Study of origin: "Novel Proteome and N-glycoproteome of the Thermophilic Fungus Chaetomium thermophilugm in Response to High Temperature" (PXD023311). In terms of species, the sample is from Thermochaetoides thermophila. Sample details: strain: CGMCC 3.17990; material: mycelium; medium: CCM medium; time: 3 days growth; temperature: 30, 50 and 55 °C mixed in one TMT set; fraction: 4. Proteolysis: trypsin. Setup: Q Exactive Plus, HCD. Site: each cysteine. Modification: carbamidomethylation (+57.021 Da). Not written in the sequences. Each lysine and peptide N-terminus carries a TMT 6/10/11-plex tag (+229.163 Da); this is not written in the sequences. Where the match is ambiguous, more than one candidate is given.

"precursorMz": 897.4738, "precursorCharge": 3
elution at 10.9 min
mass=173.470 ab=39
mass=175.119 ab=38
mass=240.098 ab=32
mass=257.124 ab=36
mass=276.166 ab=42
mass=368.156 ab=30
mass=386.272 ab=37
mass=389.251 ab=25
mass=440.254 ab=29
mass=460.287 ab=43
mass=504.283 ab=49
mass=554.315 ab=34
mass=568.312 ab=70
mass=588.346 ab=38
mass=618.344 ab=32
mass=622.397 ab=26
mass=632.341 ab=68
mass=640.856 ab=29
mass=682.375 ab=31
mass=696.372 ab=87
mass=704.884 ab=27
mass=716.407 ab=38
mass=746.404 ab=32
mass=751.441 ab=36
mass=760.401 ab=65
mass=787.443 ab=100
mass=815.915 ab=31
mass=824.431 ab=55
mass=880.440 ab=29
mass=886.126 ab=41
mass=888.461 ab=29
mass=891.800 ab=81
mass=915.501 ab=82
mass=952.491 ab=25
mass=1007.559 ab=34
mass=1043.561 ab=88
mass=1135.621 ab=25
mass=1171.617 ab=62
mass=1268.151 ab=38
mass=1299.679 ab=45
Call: RVHEQQQQQQQQQAQQAITR
Estimated probability: 99%
Other contenders: none found
Share of listed intensity explained: 78%
Measured neutral mass: 2689.400 Da
Residues whose order the peaks leave open: V2-H3
Identified fragments: 175.119 [y1] | 276.166 [y2] | 389.251 [y3] | 460.287 [y4] | 588.346 [y5] | 716.407 [y6] | 787.443 [y7] | 915.501 [y8] | 1043.561 [y9] | 1171.617 [y10] | 1299.679 [y11] | 386.272 [b1] | 622.397 [b3] | 751.441 [b4] | 440.254 [b5(2+)] | 1007.559 [b6] | 504.283 [b6(2+)] | 1135.621 [b7] | 568.312 [b7(2+)] | 632.341 [b8(2+)] | 696.372 [b9(2+)] | 760.401 [b10(2+)] | 824.431 [b11(2+)] | 888.461 [b12(2+)] | 952.491 [b13(2+)] | 815.915 [b11-17(2+)] | 891.800 [parent-17(3+)] | 257.124 [int. QQ]